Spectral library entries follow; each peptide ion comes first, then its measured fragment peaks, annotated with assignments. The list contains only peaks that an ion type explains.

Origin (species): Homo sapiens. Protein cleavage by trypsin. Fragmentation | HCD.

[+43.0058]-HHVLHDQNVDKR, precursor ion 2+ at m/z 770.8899
153.077; 4.8 "a1"
175.119; 22.2 "y1"
181.072; 6.9 "b1"
209.140; 10.7 "HV-CO internal"
237.134; 11.5 "HV internal"
286.188; 4.5 "y2-NH3"
290.136; 3.3 "a2"
303.214; 100.0 "y2"
318.131; 32.1 "b2"
350.218; 5.8 "HVL internal"
417.199; 14.4 "b3"
418.241; 3.7 "y3"
487.277; 7.9 "HVLH internal"
506.252; 2.8 "y8^2+"
530.284; 3.0 "b4"
562.794; 3.2 "y9^2+"
612.329; 4.2 "y10^2+"
631.351; 4.1 "y5"
680.857; 20.7 "y11^2+"
741.403; 2.5 "y6-H2O"
742.384; 4.7 "y6-NH3"
759.410; 20.9 "y6"
762.375; 10.4 "parent-NH3^2+"
857.410; 2.7 "y7-NH3"
874.438; 22.2 "y7"
994.472; 4.1 "y8-NH3"
1011.496; 46.5 "y8"
1107.557; 4.2 "y9-NH3"
1124.580; 56.6 "y9"
1206.626; 3.0 "y10-NH3"
1221.539; 6.2 "b10-NH3"
1223.649; 34.7 "y10"
1360.706; 5.3 "y11"
Reliability: near certain, 99%

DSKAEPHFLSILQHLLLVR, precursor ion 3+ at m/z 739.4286
120.081; 16.0 "imm. F"
175.071; 11.4 "a2"
175.119; 41.5 "y1"
207.124; 13.3 "PH-CO internal"
216.134; 18.1 "SK internal"
235.119; 77.7 "PH internal"
251.151; 13.4 "HL internal"
274.187; 11.0 "y2"
285.135; 17.8 "HF internal"
313.150; 17.0 "b3-H2O"
331.160; 10.9 "b3"
375.752; 32.3 "y6^2+"
382.189; 19.3 "PHF internal"
383.179; 44.5 "b7^2+"
384.188; 39.5 "b4-H2O"
387.271; 21.2 "y3"
402.199; 33.0 "b4"
456.713; 24.9 "b8^2+"
495.271; 10.2 "PHFL internal"
500.355; 59.4 "y4"
513.260; 10.6 "b9^2+"
531.241; 37.1 "b5"
547.766; 33.3 "b10-H2O^2+"
556.772; 18.6 "b10^2+"
582.303; 10.4 "PHFLS internal"
604.308; 9.1 "b11-H2O^2+"
613.440; 78.3 "y5"
726.459; 10.8 "y12^2+"
750.498; 100.0 "y6"
765.352; 21.8 "b7"
794.987; 23.3 "y13^2+"
843.514; 36.2 "y14^2+"
861.532; 16.6 "y7-NH3"
878.557; 79.3 "y7"
899.032; 9.8 "y15-H2O^2+"
943.553; 10.6 "y16^2+"
991.641; 68.7 "y8"
1104.726; 25.3 "y9"
1112.536; 11.3 "b10"
1174.729; 8.0 "y10-NH3"
1191.758; 77.1 "y10"
1225.616; 9.4 "b11"
1304.842; 58.2 "y11"
1338.707; 11.1 "b12"
1451.909; 50.0 "y12"
1466.770; 9.1 "b13"
Reliability: near certain, 99%

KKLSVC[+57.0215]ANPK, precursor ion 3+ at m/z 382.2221
186.087; 2.1 "AN internal"
204.080; 2.3 "C[+57.0215]A-CO internal"
226.154; 14.8 "y2-H2O"
232.075; 8.3 "C[+57.0215]A internal"
240.171; 5.3 "b2-NH3"
244.165; 65.5 "y2"
257.195; 1.7 "b2"
270.180; 2.7 "b5-NH3^2+"
286.629; 2.8 "y5-NH3^2+"
295.141; 16.1 "y5^2+"
341.182; 11.8 "y3-NH3"
344.675; 2.4 "y6^2+"
346.116; 13.9 "C[+57.0215]AN internal"
353.255; 2.4 "b3-NH3"
358.208; 17.3 "y3"
370.281; 1.7 "b3"
376.546; 34.1 "parent-NH3^3+"
429.245; 54.1 "y4"
440.285; 6.4 "b4-NH3"
457.315; 5.9 "b4"
500.266; 2.8 "y9-NH3^2+"
508.783; 12.2 "y9^2+"
539.354; 6.5 "b5-NH3"
556.382; 5.6 "b5"
572.249; 10.6 "y5-NH3"
589.276; 100.0 "y5"
688.346; 8.7 "y6"
770.429; 1.9 "b7-NH3"
775.377; 9.0 "y7"
888.465; 2.5 "y8"
Reliability: near certain, 99%